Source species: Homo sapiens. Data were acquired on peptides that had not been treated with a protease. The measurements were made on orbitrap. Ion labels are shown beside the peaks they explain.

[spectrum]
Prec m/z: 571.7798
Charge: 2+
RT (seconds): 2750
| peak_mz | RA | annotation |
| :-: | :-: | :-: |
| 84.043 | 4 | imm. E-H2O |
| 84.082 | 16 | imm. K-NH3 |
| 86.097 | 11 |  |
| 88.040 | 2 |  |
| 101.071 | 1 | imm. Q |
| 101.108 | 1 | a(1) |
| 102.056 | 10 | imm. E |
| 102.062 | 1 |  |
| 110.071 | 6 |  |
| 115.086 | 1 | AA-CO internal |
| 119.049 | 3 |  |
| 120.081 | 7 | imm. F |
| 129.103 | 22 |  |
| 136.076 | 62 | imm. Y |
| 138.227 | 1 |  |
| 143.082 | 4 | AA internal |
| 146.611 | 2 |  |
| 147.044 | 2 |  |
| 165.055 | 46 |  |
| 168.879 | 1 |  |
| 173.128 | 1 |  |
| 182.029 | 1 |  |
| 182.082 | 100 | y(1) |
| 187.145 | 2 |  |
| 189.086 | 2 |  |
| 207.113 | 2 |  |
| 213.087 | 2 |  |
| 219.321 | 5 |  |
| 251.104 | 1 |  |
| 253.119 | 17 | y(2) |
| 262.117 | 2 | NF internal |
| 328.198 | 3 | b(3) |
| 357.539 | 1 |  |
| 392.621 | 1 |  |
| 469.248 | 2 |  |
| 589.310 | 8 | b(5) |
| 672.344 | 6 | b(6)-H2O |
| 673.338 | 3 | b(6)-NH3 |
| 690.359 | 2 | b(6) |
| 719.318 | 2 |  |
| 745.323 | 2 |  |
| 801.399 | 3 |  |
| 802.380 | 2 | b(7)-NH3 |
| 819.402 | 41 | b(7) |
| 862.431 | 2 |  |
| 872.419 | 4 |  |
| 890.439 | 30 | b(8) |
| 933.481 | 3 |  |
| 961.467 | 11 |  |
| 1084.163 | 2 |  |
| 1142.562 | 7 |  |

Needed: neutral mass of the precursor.
Neutral mass = 2 × (m/z − 1.00728) = 1141.545 Da.

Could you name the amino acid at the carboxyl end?
Y, that is, tyrosine.

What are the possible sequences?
{"KAQNFTEAAY": 0.99}